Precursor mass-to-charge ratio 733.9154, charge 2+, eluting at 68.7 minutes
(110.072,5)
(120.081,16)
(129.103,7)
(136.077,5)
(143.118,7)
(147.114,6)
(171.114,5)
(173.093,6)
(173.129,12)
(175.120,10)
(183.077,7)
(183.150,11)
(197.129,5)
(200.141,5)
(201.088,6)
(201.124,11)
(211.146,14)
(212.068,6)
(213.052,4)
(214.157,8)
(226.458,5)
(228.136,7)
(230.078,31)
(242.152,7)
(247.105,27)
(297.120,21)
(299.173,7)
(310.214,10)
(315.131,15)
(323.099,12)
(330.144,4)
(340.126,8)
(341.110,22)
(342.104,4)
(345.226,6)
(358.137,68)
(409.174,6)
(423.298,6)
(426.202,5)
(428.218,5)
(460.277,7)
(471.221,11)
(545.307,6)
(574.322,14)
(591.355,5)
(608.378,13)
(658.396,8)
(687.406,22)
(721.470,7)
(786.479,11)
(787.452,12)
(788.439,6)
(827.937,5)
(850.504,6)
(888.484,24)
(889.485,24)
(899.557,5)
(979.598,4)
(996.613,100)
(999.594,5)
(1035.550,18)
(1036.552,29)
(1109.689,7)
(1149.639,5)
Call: DNQLPLVLNALEK, probability 0.99
Elemental formula: C65H111N17O21; Bonds covered: 9 of 12; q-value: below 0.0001; Order taken from the database: D1-N2, A10-E12
Matched peaks: 147.114 y1, 460.277 y4, 574.322 y5, 687.406 y6, 786.479 y7, 899.557 y8, 996.613 y9, 1109.689 y10, 230.078 b2, 358.137 b3, 471.221 b4, 129.103 y1-H2O, 212.068 b2-H2O, 213.052 b2-NH3, 340.126 b3-H2O, 341.110 b3-NH3, 330.144 a3, 183.150 int. LP-CO, 200.141 int. LN-CO, 211.146 int. LP, 214.157 int. QL-CO, 228.136 int. LN, 242.152 int. QL, 299.173 int. LNA, 310.214 int. PLV, 423.298 int. LPLV, 428.218 int. NALE, 608.378 int. PLVLNA

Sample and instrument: Enzymatic digestion was performed using trypsin. Fragmentation: HCD.